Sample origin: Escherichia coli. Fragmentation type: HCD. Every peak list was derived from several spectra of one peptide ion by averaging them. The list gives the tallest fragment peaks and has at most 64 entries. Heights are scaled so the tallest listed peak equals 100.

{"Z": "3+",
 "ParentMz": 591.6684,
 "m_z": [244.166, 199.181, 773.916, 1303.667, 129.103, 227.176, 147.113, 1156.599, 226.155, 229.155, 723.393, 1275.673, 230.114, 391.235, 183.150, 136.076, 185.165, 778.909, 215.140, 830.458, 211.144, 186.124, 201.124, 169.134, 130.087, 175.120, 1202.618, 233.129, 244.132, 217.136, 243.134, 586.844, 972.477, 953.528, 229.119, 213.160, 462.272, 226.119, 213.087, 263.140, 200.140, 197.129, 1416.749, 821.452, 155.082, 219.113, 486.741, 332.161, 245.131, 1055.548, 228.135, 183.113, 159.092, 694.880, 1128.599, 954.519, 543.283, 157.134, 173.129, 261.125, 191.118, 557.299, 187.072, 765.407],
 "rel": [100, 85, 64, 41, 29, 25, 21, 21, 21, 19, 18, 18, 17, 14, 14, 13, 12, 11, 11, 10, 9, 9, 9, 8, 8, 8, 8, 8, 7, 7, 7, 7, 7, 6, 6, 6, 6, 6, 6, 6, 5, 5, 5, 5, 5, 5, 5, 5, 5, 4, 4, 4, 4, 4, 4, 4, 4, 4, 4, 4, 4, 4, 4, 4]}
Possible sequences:
* LLTGTDNIRDVIAFPK (prob. 99%)
Mods: none
Elemental formula: C80H133N21O24
Intensity explained: 59%
Protein: Aspartate--tRNA ligase (aspS, P21889)
Position in protein: 541-556
Species: Escherichia coli
Stretches of unproven order: T5-D6, N7-I12
Identified fragments:
y1: 147.113
y2: 244.166
y3: 391.235
y4: 462.272
y10^2+: 586.844
y12^2+: 694.880
y13^2+: 723.393
y14^2+: 773.916
y15^2+: 830.458
b2: 227.176
y1-H2O: 129.103
y1-NH3: 130.087
y2-H2O: 226.155
y15-H2O^2+: 821.452
a2: 199.181
internal-VI-CO: 185.165
internal-AF-CO: 191.118
internal-LT-H2O: 197.129
internal-NI-CO: 200.140
internal-VI: 213.160
internal-LT: 215.140
internal-FP-CO: 217.136
internal-AF: 219.113
internal-NI: 228.135
internal-FP: 245.131